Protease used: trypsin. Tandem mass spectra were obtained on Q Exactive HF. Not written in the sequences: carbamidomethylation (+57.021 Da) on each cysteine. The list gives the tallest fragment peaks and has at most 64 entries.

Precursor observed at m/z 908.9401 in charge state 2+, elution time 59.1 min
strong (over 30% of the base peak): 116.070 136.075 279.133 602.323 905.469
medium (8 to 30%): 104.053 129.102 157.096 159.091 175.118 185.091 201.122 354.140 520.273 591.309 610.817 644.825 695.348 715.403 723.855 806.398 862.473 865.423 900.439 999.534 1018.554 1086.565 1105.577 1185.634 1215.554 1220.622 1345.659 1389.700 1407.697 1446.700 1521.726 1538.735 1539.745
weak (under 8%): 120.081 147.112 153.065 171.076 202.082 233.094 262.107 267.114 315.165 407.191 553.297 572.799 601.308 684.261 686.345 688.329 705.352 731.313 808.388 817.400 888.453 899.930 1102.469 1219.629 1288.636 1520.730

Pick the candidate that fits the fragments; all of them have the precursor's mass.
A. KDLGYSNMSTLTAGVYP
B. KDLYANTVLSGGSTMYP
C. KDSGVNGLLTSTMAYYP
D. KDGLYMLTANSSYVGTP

B, i.e. KDLYANTVLSGGSTMYP. Matched b and y fragment ions: 3 for A, 13 for B, 3 for C and 1 for D.

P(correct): 0.99
Labelled peaks: 136.075 (immonium Y), 116.070 (y1), 279.133 (y2), 905.469 (b8), 1018.554 (b9), 104.053 (immonium M), 1389.700 (b14-H2O), 1539.745 (b15 isotope), 900.439 (precursor-NH3(2+)), 520.273 (b4), 1105.577 (b10), 1407.697 (b14), 644.825 (b13-H2O(2+)), 1538.735 (b15), 1521.726 (b15-NH3), 806.398 (b7), 591.309 (b5), 201.122 (int(TV)), 695.348 (b14-H2O(2+)), 1288.636 (b13-H2O), 601.308 (b12-H2O(2+)), 572.799 (b11-H2O(2+)), 202.082 (int(SGG)), 315.165 (int(NTV)), 553.297 (b10(2+)), 705.352 (b6), 1520.730 (b15-H2O), 233.094 (int(TM)), 1219.629 (b12), 688.329 (b6-NH3), 899.930 (precursor-H2O(2+)), 888.453 (b8-NH3)